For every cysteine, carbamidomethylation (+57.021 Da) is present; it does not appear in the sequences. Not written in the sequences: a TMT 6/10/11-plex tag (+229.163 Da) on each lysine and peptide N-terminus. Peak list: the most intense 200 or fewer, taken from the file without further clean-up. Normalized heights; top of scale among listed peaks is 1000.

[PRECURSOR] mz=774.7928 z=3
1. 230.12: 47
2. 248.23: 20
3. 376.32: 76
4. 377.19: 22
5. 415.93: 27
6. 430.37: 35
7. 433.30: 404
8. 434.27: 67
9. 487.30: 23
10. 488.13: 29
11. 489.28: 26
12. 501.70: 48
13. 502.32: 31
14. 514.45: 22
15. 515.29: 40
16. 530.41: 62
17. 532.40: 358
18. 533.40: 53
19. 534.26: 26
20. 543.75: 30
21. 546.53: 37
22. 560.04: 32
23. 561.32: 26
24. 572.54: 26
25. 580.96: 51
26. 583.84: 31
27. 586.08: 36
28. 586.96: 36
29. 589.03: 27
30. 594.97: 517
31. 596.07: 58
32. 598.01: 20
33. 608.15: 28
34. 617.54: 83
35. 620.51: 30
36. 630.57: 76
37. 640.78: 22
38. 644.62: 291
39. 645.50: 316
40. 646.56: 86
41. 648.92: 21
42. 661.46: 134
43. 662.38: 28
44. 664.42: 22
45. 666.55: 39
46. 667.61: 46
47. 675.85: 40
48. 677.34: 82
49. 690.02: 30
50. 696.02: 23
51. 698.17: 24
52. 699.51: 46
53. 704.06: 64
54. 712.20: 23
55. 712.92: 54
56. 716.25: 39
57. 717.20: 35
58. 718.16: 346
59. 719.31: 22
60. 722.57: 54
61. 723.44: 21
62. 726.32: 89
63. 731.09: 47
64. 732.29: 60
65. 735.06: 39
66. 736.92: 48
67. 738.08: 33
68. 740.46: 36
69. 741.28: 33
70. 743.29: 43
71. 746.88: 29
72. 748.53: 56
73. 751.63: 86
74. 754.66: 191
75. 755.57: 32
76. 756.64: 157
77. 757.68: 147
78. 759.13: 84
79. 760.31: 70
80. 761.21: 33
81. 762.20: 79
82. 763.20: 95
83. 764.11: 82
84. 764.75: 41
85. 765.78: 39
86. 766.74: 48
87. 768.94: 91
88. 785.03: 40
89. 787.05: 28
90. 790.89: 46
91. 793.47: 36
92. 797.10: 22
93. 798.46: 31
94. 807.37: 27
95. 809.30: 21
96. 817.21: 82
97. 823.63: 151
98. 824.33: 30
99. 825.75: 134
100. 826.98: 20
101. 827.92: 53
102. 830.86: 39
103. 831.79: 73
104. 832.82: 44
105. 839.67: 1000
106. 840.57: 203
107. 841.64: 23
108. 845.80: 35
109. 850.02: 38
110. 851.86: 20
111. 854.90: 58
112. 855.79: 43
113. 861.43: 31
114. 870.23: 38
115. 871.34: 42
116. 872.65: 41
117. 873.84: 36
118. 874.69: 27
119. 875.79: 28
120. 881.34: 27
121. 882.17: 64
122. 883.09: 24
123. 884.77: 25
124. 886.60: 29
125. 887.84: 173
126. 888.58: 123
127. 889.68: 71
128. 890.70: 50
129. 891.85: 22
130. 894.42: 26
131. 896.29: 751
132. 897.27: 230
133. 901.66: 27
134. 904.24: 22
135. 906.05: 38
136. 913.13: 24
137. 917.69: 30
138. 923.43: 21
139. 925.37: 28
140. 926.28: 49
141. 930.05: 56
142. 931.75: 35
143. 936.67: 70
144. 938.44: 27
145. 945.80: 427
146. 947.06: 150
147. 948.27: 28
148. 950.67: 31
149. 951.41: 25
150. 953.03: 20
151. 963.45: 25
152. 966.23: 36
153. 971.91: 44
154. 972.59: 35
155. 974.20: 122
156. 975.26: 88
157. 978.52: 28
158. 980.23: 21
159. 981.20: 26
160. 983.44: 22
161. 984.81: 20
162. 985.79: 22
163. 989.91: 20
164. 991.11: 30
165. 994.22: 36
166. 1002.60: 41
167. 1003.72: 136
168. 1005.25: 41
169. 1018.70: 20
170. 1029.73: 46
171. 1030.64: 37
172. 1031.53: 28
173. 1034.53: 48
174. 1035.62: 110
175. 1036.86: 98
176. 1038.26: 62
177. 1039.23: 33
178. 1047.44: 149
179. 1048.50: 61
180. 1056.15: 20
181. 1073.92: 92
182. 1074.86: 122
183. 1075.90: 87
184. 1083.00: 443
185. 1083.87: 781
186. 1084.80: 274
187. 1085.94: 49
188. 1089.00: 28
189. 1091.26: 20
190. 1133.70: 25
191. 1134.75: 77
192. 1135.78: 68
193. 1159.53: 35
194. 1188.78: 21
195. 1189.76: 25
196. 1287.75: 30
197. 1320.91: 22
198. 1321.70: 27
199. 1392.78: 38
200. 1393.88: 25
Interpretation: SLTNKGEVFNELVGK
Probability correct: 99%
Mods: only the fixed ones
Molecular formula: C96[13C]12H179N22[15N]3O30
Bonds covered: 10 of 14
Organism: Homo sapiens
Precursor neutral mass: 2321.357 Da
Residues whose order the peaks leave open: T3-K5, G6-E7, N10-E11
Explained peaks:
- y1, 376.32
- y1 M+1, 377.19
- b2, 430.37
- y2, 433.30
- y2 M+1, 434.27
- y3, 532.40
- y3 M+1, 533.40
- b7(2+), 594.97
- b8(2+), 644.62
- y4, 645.50
- y4 M+1, 646.56
- b9(2+), 718.16
- prec-18(3+), 768.94
- y11(2+) or b11(2+), 839.67
- y6, 888.58
- y6 M+1, 889.68
- b12(2+), 896.29
- b13(2+), 945.80
- y13(2+), 947.06
- b14(2+), 974.20
- b5, 1002.60
- y14(2+), 1003.72
- y7, 1035.62
- y8, 1134.75
- y8 M+1, 1135.78
- b7, 1188.78
- b8, 1287.75

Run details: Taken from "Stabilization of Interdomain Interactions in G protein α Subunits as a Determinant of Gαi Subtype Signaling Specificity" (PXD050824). Sample from Homo sapiens. Proteins were cut into peptides with trypsin. Which instrument and fragmentation? Orbitrap Fusion and CID. Low-resolution MS/MS; allow 0.5 m/z on fragment masses.